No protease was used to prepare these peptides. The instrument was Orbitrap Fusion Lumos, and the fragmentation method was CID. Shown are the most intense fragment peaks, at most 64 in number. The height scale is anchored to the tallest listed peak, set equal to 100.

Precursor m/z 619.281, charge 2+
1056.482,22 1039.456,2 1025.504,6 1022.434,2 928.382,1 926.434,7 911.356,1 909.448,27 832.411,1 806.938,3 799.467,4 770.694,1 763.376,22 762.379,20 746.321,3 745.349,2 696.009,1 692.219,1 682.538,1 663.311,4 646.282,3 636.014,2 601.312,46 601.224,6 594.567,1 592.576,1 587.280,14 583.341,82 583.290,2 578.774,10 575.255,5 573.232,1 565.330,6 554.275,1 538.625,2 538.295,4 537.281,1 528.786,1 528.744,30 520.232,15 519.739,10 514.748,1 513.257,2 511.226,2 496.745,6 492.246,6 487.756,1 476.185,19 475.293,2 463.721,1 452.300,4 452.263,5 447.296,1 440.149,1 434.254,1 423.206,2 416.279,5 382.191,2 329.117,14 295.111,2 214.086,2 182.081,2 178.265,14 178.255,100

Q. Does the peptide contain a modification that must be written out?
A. Yes, this peptide carries oxidation on M9.

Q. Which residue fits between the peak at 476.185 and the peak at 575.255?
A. They sit 99.070 apart, and that matches valine (V) (residue mass 99.068).

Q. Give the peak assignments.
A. 528.744 (b9^2), 909.448 (b8), 1056.482 (b9), 762.379 (b7), 476.185 (y3), 520.232 (b9-NH3^2), 587.280 (precursor-CH4SO^2), 329.117 (y2), 519.739 (b9-H2O^2), 492.246 (b4), 575.255 (y4), 663.311 (b6), 646.282 (b6-NH3), 746.321 (y6), 1039.456 (b9-NH3), 745.349 (b7-NH3), 1022.434 (y8), 182.081 (y1)

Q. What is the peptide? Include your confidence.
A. KSFEGNVFM(+15.99)Y (prob. 0.99)

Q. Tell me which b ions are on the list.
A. b4, b6, b7, b8 and b9.

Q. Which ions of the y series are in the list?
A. y1, y2, y3, y4, y6 and y8.